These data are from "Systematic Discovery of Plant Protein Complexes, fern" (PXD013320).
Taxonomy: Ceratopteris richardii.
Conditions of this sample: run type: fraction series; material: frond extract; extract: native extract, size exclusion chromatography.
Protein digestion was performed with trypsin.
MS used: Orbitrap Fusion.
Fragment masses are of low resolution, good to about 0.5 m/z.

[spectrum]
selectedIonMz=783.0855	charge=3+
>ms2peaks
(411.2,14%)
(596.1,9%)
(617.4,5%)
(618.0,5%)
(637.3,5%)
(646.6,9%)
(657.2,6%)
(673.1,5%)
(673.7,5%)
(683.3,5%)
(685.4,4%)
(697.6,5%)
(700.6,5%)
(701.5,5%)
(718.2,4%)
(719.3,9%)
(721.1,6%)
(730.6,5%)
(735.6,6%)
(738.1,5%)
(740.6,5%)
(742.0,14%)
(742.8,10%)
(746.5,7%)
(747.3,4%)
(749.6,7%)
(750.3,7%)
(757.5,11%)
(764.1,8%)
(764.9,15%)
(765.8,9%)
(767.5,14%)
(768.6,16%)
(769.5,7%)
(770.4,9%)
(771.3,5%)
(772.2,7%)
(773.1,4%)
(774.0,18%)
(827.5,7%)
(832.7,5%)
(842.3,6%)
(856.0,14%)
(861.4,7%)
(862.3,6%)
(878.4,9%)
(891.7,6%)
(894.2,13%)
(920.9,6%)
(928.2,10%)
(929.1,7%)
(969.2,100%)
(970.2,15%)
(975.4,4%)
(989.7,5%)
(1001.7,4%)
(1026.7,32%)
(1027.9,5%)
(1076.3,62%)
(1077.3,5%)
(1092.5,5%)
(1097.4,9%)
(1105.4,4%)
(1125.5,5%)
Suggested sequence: PVVDPEGPSPELTKEDLVQAVK [0.99]
Mods: none; Chemical formula: C104H171N25O36; Calculated mass: 2346.2319 Da; Mass error: +1.2 ppm; Matched intensity: 40%; Backbone bonds with an ion: 7 of 21; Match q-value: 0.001; Protein: Cupin type-2 domain-containing protein (KP509_07G073300, A0A8T2UB66); Location: 138-159; Precursor neutral mass: 2346.235 Da
Peak assignments: {"411.2": "b4+", "637.3": "b6+", "646.6": "y18+++", "735.6": "y13++", "827.5": "y15++", "856.0": "y16++", "878.4": "b9+", "969.2": "y18++", "975.4": "b10+", "1026.7": "y19++", "1076.3": "y20++"}